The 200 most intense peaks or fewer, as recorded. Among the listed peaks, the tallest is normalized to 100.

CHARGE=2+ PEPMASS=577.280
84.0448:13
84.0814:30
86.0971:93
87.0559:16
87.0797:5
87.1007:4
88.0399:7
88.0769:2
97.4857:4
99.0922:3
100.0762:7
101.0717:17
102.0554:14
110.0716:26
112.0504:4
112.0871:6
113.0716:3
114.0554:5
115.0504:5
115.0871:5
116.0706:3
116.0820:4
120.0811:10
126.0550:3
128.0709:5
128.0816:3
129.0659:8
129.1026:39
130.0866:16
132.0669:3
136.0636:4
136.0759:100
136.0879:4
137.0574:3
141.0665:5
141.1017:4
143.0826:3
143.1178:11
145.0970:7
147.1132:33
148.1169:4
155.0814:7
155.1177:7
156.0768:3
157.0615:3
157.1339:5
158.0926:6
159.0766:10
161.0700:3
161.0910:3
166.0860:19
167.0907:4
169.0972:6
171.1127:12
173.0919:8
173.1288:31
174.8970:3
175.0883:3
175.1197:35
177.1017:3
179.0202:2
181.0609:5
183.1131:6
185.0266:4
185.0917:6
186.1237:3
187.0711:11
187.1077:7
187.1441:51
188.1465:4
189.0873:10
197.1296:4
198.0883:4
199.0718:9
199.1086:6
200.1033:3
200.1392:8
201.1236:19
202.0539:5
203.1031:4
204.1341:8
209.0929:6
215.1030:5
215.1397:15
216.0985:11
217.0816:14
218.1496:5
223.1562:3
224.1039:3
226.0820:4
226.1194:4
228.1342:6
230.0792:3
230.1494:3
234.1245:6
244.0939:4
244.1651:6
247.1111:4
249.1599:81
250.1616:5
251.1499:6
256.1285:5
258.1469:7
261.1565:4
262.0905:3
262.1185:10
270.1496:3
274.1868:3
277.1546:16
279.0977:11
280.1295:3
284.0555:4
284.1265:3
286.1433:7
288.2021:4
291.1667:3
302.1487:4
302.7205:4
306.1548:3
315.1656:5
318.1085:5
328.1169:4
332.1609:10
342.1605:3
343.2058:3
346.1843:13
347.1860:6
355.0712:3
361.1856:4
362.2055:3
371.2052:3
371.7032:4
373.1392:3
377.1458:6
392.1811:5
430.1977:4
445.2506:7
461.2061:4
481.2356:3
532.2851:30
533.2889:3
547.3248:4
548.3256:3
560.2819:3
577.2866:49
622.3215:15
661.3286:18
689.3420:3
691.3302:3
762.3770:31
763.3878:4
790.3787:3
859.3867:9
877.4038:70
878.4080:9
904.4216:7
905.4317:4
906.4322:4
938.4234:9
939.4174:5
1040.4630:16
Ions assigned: 175.1197 = y1, 274.1868 = y2, 445.2506 = y4, 532.2851 = y5, 661.3286 = y6, 762.3770 = y7, 877.4038 = y8, 1040.4630 = y9, 277.1546 = b2, 392.1811 = b3, 158.0926 = y1-NH3, 371.2052 = y3-NH3, 859.3867 = y8-H2O, 430.1977 = y8-H2O++, 249.1599 = a2, 84.0448 = E-H2O immonium, 86.0971 = L/I immonium, 87.0559 = N immonium, 88.0399 = D immonium, 102.0554 = E immonium, 112.0871 = R-NH3 immonium, 136.0759 = Y immonium, 87.1007 = L/I immonium isotope, 250.1616 = a2 isotope, 533.2889 = y5 isotope, 878.4080 = y8 isotope
Top candidate: LYDTESGNVR
ID confidence: confident, 99%
Competing matches: -
Mods: none; Chemical formula: C48H76N14O19; Share of listed intensity explained: 38%; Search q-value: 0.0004; Neutral mass: 1152.545 Da; Order not shown by the fragments: G7-N8

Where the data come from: Species in the dataset: Caenorhabditis elegans and Homo sapiens. Digested with trypsin. Mass spectrometer Q Exactive HF, fragmentation HCD.